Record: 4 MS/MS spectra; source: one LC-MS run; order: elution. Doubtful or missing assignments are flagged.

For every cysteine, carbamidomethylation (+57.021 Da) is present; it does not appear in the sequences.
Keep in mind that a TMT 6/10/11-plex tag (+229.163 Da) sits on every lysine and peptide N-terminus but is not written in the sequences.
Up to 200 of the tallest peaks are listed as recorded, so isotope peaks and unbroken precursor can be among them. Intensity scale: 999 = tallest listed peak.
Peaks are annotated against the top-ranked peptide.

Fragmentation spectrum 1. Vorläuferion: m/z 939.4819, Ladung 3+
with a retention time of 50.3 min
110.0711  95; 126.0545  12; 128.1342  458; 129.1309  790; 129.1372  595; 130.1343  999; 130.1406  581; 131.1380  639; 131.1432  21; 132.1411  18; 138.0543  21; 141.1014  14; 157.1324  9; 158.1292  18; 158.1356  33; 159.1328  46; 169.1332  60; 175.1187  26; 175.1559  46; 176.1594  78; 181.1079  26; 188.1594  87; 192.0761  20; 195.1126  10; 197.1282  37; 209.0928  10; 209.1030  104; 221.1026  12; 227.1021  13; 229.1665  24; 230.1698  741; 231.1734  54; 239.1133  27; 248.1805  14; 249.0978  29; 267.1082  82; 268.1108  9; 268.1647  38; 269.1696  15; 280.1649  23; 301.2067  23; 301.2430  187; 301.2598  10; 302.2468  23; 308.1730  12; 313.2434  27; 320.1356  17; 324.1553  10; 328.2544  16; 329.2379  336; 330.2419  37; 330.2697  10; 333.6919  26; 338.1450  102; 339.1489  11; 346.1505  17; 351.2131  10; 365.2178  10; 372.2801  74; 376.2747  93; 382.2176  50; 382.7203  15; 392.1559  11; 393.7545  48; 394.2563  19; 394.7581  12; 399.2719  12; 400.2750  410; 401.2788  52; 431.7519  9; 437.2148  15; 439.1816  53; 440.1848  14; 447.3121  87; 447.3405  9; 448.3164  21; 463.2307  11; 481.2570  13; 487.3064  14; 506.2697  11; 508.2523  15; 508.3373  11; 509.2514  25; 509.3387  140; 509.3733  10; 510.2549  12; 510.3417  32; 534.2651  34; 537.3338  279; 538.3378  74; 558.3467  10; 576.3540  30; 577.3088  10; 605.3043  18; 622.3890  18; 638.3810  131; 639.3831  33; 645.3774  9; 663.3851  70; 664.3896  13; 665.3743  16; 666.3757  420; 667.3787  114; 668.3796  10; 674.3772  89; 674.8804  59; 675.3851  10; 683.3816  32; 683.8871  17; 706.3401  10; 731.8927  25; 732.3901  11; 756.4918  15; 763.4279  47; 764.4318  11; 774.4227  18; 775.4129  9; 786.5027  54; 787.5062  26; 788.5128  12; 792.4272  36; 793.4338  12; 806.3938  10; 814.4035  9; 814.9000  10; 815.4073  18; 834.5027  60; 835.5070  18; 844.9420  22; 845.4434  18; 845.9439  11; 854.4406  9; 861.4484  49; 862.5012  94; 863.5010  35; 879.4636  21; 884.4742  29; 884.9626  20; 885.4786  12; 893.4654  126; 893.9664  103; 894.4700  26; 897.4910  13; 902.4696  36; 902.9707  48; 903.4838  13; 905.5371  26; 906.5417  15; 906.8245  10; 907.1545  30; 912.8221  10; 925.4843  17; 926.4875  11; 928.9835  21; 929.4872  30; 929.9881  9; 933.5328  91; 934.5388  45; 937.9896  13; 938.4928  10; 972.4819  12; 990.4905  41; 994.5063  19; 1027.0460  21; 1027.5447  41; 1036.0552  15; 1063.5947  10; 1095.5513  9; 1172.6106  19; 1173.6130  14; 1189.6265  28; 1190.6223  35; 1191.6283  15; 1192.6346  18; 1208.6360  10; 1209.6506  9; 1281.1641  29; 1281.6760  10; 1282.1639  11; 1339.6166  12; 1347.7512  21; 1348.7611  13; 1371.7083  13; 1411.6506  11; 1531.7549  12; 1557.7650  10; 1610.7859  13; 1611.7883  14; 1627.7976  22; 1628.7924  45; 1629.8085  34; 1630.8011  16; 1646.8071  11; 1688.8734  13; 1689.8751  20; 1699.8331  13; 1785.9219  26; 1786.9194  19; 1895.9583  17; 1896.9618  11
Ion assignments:
- imm(H), 110.07
- tag reporter, 128.13
- tag reporter, 129.13
- tag reporter, 129.14
- tag reporter, 130.13
- tag reporter, 130.14
- tag reporter, 131.14
- tag reporter, 131.14
- tag reporter M+1, 132.14
- internal PV-CO, 169.13
- internal AH-CO, 181.11
- internal PP, 195.11
- internal PV, 197.13
- internal EP-H2O, 209.09
- internal AH, 209.10
- internal EP, 227.10
- whole tag, 230.17
- whole tag M+1, 231.17
- internal HE-CO, 239.11
- internal HE-H2O, 249.10
- internal HE, 267.11
- internal HE M+1, 268.11
- internal PVA, 268.16
- internal PVA M+1, 269.17
- y3-NH3++, 280.16
- a1, 301.24
- a1 M+1, 302.25
- internal AHE-H2O, 320.14
- internal PPE, 324.16
- b1, 329.24
- b1 M+1, 330.24
- b4++, 333.69
- internal AHE, 338.15
- internal AHE M+1, 339.15
- internal PVAP, 365.22
- a2, 372.28
- y1, 376.27
- b5++, 382.22
- b5++ M+1, 382.72
- b2, 400.28
- b2 M+1, 401.28
- b6++, 431.75
- internal PPED, 439.18
- internal PPED M+1, 440.18
- y2, 447.31
- y2 M+1, 448.32
- internal HEPV, 463.23
- internal KE, 487.31
- a3, 509.34
- a3 M+1, 510.34
- b3, 537.33
- b3 M+1, 538.34
- y3-H2O, 558.35
- y3, 576.35
- a4, 638.38
- a4 M+1, 639.38
- y4-H2O, 645.38
- y4, 663.39
- y4 M+1, 664.39
- b4, 666.38
- b4 M+1, 667.38
- b4 M+2, 668.38
- y8-H3PO4++, 674.38
- y8-H3PO4++ M+1, 674.88
- y8-H3PO4++ M+2, 675.39
- y9-H3PO4++, 731.89
- y9-H3PO4++ M+1, 732.39
- b5, 763.43
- b5 M+1, 764.43
- y5-H2O, 774.42
- y5, 792.43
- y5 M+1, 793.43
- y17+++, 806.39
- a6, 834.50
- a6 M+1, 835.51
- y11-H3PO4++, 844.94
- y11-H3PO4++ M+1, 845.44
- y11-H3PO4++ M+2, 845.94
- y6-H3PO4, 861.45
- b6, 862.50
- b6 M+1, 863.50
- y12-H3PO4++, 893.47
- y12-H3PO4++ M+1, 893.97
- y12-H3PO4++ M+2, 894.47
- a7, 905.54
- a7 M+1, 906.54
- prec-H3PO4+++, 906.82
- prec-H3PO4+++ M+1, 907.15
- internal PPEDKE, 925.48
- internal PPEDKE M+1, 926.49
- y13-H3PO4++, 928.98
- y13-H3PO4++ M+1, 929.49
- y13-H3PO4++ M+2, 929.99
- b7, 933.53
- b7 M+1, 934.54
- y7-H3PO4, 990.49
- y15-H3PO4++, 1027.05
- y15-H3PO4++ M+1, 1027.54
- y8-H3PO4, 1347.75
- y8-H3PO4 M+1, 1348.76
- b11, 1371.71
- y11-H3PO4, 1688.87
- y11-H3PO4 M+1, 1689.88
- y12-H3PO4, 1785.92
- y12-H3PO4 M+1, 1786.92
Proposed peptide: VAHEPVAPPEDKES[Phospho]ESEAK
Confidence: firm
Calculated monoisotopic mass: 2815.4250 Da
Cleavages seen: 13 of 18
Order taken from the database: P8-D11, K12-S14

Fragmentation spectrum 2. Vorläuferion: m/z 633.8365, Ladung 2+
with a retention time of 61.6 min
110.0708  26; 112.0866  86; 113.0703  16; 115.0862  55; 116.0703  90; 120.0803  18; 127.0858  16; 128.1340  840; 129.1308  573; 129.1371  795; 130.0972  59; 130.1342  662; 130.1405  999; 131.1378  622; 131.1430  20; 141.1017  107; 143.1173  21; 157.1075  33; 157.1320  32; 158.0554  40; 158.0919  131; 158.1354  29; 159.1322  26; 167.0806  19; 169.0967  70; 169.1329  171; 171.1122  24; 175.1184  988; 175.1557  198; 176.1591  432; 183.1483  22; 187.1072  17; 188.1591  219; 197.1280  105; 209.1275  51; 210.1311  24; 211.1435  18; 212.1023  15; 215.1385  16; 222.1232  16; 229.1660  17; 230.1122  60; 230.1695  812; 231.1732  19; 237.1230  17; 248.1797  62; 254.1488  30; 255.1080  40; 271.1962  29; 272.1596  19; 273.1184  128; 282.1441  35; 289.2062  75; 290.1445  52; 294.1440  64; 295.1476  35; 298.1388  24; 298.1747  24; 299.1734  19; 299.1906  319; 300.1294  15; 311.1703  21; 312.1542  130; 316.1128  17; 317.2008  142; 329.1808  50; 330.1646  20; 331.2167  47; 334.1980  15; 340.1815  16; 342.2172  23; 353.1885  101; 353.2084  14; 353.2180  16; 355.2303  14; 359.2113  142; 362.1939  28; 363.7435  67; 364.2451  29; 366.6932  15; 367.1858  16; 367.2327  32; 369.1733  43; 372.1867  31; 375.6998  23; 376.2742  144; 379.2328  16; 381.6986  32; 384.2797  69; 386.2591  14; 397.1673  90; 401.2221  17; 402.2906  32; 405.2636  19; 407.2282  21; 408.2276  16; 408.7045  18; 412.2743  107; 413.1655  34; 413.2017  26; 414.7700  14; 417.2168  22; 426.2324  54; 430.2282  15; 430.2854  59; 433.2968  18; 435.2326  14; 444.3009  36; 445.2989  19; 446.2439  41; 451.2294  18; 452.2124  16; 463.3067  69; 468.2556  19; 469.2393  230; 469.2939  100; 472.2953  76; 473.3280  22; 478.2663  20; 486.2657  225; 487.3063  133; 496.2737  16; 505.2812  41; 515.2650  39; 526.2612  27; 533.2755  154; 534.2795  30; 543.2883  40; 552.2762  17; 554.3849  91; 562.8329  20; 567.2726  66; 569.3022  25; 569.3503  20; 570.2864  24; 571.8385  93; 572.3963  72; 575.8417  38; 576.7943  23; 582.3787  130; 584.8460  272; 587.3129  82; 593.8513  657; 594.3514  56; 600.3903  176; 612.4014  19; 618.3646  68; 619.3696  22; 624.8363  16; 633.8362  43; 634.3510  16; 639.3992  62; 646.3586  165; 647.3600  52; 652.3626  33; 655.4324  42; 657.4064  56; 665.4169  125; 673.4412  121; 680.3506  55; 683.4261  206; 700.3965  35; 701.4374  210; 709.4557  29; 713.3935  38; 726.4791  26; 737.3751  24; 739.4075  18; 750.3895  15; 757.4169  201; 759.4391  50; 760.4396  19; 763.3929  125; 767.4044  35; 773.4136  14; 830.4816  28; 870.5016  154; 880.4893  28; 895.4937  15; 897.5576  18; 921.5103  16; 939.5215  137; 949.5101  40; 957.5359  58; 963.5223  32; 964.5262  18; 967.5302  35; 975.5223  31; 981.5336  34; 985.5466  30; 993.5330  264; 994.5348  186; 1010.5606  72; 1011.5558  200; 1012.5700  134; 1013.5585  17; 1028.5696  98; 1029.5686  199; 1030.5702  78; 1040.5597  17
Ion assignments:
- imm(R-NH3), 112.09
- tag reporter, 128.13
- tag reporter, 129.13
- tag reporter, 129.14
- tag reporter, 130.13
- tag reporter, 130.14
- tag reporter, 131.14
- tag reporter, 131.14
- y1-H2O, 157.11
- y1-NH3, 158.09
- y1, 175.12
- whole tag, 230.17
- whole tag M+1, 231.17
- internal GLT-H2O, 254.15
- internal GLT, 272.16
- y2-NH3, 273.12
- y2, 290.14
- internal TPV, 298.17
- internal PVD, 312.15
- a1, 369.17
- y3-NH3, 372.19
- b1, 397.17
- b2-H3PO4, 412.27
- internal TPVD, 413.20
- y4-H2O, 468.26
- y4-NH3, 469.24
- b3-H3PO4, 469.29
- y4, 486.27
- b3, 567.27
- y5-H2O, 569.30
- y5-NH3, 570.29
- b4-H3PO4, 582.38
- prec-H3PO4++, 584.85
- y5, 587.31
- prec++, 633.84
- a4, 652.36
- b4, 680.35
- b5-H3PO4, 683.43
- y6, 700.40
- y7-H2O, 739.41
- y7, 757.42
- b5-H2O, 763.39
- y8, 870.50
Proposed peptide: S[Phospho]LGLTPVDR
Confidence: firm
Calculated monoisotopic mass: 1265.6584 Da
Cleavages seen: 7 of 8
Order taken from the database: P6-V7

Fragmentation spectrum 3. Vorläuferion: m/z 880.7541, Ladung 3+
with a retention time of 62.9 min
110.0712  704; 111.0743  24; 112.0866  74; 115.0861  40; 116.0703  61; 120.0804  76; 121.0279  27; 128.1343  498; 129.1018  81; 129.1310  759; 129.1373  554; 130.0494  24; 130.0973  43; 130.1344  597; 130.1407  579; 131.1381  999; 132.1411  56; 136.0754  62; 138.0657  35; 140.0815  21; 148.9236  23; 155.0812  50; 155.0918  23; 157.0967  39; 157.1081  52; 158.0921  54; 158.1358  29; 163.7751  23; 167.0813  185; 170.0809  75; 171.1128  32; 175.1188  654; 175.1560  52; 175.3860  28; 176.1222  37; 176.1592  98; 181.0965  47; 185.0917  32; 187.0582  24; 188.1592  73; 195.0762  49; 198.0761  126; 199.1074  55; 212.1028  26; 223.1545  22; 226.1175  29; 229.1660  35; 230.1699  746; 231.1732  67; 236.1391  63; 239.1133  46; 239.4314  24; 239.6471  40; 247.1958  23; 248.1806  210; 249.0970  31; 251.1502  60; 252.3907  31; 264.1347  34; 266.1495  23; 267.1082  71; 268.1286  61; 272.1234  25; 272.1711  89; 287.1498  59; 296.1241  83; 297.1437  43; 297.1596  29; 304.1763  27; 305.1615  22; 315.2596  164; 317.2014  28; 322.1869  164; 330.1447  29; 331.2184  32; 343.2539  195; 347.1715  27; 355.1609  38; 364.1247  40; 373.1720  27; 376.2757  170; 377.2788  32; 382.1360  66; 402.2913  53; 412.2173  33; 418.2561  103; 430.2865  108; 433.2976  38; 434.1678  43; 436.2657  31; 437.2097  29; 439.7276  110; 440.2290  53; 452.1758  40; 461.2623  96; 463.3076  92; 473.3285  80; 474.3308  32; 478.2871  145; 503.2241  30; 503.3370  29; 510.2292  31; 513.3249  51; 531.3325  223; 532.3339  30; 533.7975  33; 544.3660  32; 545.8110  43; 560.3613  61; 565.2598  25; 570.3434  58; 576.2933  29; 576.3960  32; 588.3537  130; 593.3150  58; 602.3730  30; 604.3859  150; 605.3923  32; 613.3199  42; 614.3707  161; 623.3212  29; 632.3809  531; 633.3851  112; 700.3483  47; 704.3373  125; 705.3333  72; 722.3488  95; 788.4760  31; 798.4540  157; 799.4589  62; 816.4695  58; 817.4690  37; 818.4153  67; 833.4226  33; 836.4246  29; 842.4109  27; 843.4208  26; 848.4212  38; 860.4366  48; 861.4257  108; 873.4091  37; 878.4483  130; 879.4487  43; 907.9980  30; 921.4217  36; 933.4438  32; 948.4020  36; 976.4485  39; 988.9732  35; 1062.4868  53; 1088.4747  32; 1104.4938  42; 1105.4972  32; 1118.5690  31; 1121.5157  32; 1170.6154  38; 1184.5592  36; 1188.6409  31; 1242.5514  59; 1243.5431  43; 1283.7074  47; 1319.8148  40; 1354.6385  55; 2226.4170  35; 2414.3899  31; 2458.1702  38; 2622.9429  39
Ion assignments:
- imm(H), 110.07
- imm(H) M+1, 111.07
- imm(R-NH3), 112.09
- imm(F), 120.08
- tag reporter, 128.13
- internal GV-CO, 129.10
- tag reporter, 129.13
- tag reporter, 129.14
- tag reporter, 130.13
- tag reporter, 130.14
- tag reporter, 131.14
- tag reporter M+1, 132.14
- internal GV, 157.10
- y1-H2O, 157.11
- y1-NH3, 158.09
- internal PS-H2O, 167.08
- internal TP-CO, 171.11
- y1, 175.12
- y1 M+1, 176.12
- internal TP-H2O, 181.10
- internal PS, 185.09
- internal TP, 199.11
- internal LH-CO, 223.15
- whole tag, 230.17
- whole tag M+1, 231.17
- internal HE-CO, 239.11
- y3++, 239.65
- internal HE-H2O, 249.10
- internal LH, 251.15
- internal HE, 267.11
- internal DGV, 272.12
- y4++, 297.16
- internal FR, 304.18
- a1, 315.26
- y2, 331.22
- b1, 343.25
- internal HED-H2O, 364.12
- internal SPTS, 373.17
- internal HED, 382.14
- a2, 402.29
- b2, 430.29
- y7++, 439.73
- y7++ M+1, 440.23
- y3-NH3, 461.26
- y3, 478.29
- a3, 503.34
- b3-H2O, 513.32
- b3, 531.33
- b3 M+1, 532.33
- y4-NH3, 576.29
- y4, 593.32
- a4, 604.39
- a4 M+1, 605.39
- b4-H2O, 614.37
- b4, 632.38
- b4 M+1, 633.39
- a6, 788.48
- b6-H2O, 798.45
- b6-H2O M+1, 799.46
- b6, 816.47
- b6 M+1, 817.47
- y7-H2O, 860.44
- y7-NH3, 861.43
- y7, 878.45
- y7 M+1, 879.45
- y8-NH3, 976.45
- b10-H3PO4, 1170.62
- y10-NH3, 1242.55
- b11-H3PO4, 1283.71
- y11-H2O, 1354.64
Proposed peptide: LSTTPSPTSS[Phospho]LHEDGVEDFRR
Confidence: speculative
Close rivals: LSTTPSPTS[Phospho]SLHEDGVEDFRR [speculative]; LSTTPSPT[Phospho]SSLHEDGVEDFRR [speculative]; LSTTPS[Phospho]PTSSLHEDGVEDFRR [speculative]
Too few site-determining ions to place the modification firmly.

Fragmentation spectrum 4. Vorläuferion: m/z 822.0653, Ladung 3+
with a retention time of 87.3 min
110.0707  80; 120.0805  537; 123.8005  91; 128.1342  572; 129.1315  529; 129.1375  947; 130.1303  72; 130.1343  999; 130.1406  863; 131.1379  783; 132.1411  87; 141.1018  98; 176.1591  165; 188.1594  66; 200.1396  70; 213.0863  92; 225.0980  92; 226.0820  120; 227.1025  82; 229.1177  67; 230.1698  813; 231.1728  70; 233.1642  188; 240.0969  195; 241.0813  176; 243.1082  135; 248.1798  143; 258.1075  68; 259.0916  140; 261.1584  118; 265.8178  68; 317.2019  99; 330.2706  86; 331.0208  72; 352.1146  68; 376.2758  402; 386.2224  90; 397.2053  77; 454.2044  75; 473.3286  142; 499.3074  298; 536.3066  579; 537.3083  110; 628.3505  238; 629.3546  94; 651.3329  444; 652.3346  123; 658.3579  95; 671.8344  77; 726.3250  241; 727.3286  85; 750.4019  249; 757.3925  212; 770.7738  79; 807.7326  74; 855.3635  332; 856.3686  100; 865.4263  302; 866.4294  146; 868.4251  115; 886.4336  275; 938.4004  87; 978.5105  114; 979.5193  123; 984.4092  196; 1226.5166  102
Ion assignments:
- imm(F), 120.08
- tag reporter, 128.13
- tag reporter, 129.13
- tag reporter, 129.14
- tag reporter, 130.13
- tag reporter, 130.13
- tag reporter, 130.14
- tag reporter, 131.14
- tag reporter M+1, 132.14
- internal ID, 229.12
- whole tag, 230.17
- whole tag M+1, 231.17
- internal LF-CO, 233.16
- internal EQ-H2O, 240.10
- internal EE-H2O, 241.08
- internal QN, 243.11
- internal EQ, 258.11
- internal EE, 259.09
- internal LF, 261.16
- b1, 317.20
- y1, 376.28
- b2-H3PO4, 386.22
- b3-H3PO4, 499.31
- y2, 536.31
- y2 M+1, 537.31
- b4-H3PO4, 628.35
- b4-H3PO4 M+1, 629.35
- y3, 651.33
- y3 M+1, 652.33
- b4, 726.33
- b4 M+1, 727.33
- y4, 750.40
- b5-H3PO4, 757.39
- b5, 855.36
- b5 M+1, 856.37
- y5, 865.43
- y5 M+1, 866.43
- b6-H3PO4, 886.43
- y6, 978.51
- y6 M+1, 979.52
- b6, 984.41
- b8, 1226.52
Proposed peptide: SS[Phospho]LEEEQNLFIDVDCK
Confidence: firm
Calculated monoisotopic mass: 2463.1646 Da
Cleavages seen: 11 of 15
Order taken from the database: S2-E4, Q7-N8, L9-F10

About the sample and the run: Taxon: Homo sapiens. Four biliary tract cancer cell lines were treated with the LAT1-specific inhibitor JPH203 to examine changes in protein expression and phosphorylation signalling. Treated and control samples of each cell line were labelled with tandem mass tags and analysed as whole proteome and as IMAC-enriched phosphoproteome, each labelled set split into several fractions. Sample conditions: strain: KKU-100; material: biliary tract cancer cells; extract: IMAC phosphopeptide enrichment. Digested with trypsin. Mass spectrometer: Q Exactive.